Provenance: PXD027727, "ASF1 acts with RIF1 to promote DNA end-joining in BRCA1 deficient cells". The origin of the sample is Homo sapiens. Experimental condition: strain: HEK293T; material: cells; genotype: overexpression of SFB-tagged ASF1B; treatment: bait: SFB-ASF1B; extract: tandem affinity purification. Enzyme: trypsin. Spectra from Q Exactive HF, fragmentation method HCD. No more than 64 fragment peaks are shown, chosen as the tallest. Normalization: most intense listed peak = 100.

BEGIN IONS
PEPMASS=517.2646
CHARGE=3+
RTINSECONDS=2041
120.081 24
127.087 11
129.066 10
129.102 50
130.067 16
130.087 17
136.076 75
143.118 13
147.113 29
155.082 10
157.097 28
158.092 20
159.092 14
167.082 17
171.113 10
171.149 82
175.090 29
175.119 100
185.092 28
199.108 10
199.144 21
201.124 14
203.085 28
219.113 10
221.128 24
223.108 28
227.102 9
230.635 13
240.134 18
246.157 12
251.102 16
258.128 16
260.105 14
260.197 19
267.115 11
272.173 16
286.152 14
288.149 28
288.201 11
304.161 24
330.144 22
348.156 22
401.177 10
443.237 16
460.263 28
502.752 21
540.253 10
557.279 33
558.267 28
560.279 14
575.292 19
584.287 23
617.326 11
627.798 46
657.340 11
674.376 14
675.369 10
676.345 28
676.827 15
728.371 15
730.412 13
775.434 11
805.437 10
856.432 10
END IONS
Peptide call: VVPSYMQAVN[Deamidated]RER (0.99)
Elemental formula: C66H108N20O21S
Mass error: +0.1 ppm
Bonds covered: 8 of 12
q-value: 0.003
From protein: Importin-4 (IPO4, Q8TEX9)
Organism: Homo sapiens
Fragment annotation:
136.076: imm(Y)
143.118: int(AV-CO)
157.097: int(PS-CO)
158.092: y1-NH3
167.082: int(PS-H2O)
171.113: int(AV)
171.149: a2
175.119: y1
185.092: int(PS)
199.144: b2
223.108: int(SY-CO)
230.635: y3 2+
251.102: int(SY)
260.105: int(MQ)
286.152: y2-H2O
288.149: y4 2+
304.161: y2
330.144: int(PSY-H2O)
348.156: int(PSY)
401.177: int(N[Deamidated]RE)
443.237: y3-NH3
460.263: y3
502.752: y8 2+
557.279: y4-H2O
558.267: y4-NH3
575.292: y4
584.287: y9 2+
627.798: y10 2+
728.371: y6-NH3
856.432: y7-NH3